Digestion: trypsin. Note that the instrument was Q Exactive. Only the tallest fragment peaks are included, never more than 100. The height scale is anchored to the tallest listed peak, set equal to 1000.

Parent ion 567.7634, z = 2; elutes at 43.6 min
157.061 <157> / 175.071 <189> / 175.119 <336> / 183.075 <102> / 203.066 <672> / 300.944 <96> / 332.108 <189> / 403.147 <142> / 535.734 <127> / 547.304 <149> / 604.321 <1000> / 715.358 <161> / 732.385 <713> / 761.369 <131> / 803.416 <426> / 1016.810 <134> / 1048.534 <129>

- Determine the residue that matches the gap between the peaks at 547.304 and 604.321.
  Observed difference: 57.017. Matching residue: glycine (G). Residue mass: 57.021.

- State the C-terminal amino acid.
  Residue: arginine (R).

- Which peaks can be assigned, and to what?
  y_1 (175.119); y_5 (547.304); y_6 (604.321); y_7 (732.385); y_8 (803.416); b_2 (203.066); b_3 (332.108); b_4 (403.147); y_7-NH3 (715.358); a_2 (175.071)

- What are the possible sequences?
  1) SDEAQGGMLAR [almost certain, 99%]

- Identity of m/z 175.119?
  m/z 175.119 is assigned as y_1, that is, the last residue (R), charge 1+.

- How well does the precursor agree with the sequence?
  The mass error is -1.1 ppm, as the calculated m/z is 567.7640.